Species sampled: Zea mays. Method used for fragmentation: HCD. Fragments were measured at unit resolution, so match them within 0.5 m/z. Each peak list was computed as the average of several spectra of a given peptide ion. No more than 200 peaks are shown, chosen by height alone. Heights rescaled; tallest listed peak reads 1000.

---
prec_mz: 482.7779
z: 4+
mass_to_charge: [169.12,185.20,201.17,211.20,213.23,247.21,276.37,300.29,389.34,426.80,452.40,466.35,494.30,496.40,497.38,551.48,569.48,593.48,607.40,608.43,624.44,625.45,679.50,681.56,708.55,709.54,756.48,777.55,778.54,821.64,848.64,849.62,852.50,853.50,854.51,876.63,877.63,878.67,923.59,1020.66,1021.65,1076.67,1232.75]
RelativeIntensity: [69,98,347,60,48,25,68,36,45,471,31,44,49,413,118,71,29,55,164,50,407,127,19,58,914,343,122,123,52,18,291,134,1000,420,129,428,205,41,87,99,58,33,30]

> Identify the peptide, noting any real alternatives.
SIVLRPLEPAPMQHLAR
ID confidence: 0.99

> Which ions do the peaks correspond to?
201.17 is b(2); 300.29 is b(3); 426.80 is y(7)^2; 494.30 is b(9)-H2O^2; 496.40 is y(4); 497.38 is y(4) M+1; 551.48 is b(5)-H2O; 569.48 is b(5); 607.40 is y(5)-NH3; 608.43 is y(5)-NH3 M+1; 624.44 is y(5); 625.45 is y(5) M+1; 852.50 is y(7); 853.50 is y(7) M+1; 923.59 is y(8); 1020.66 is y(9); 1021.65 is y(9) M+1; 1076.67 is b(10)

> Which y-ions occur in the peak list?
y4, y5, y7, y8 and y9.

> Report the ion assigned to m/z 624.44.
m/z 624.44: y(5), the last 5 residues (QHLAR), charge 1+.